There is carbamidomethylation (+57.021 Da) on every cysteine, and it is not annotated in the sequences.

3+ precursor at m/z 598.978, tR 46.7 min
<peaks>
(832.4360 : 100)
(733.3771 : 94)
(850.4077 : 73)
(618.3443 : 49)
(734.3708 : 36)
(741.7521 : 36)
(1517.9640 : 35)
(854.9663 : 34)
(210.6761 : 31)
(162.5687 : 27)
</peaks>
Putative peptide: EMIYELAIVDLTDAAK
Chance of being right: 90%
Theoretical neutral mass: 1793.9121 Da
Cleavages seen: 4 of 15
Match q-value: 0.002
Protein match: Transaldolase (tal, A0A0D8FYC5)
Residues: 75-90
Precursor neutral mass: 1793.912 Da
Residues whose order the peaks leave open: E1-A7, L11-K16
Fragment matches:
  618.3443 y6
  733.3771 y7
  832.4360 y8
  850.4077 b7

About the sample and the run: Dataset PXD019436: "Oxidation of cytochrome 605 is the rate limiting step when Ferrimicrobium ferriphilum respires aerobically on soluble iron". The biological source of the sample is Ferrimicrobium acidiphilum DSM 19497. Sample details: strain: DSM 19497; material: cells. Enzymatic digestion was performed using trypsin. Mass spectrometer Orbitrap Fusion, fragmentation HCD.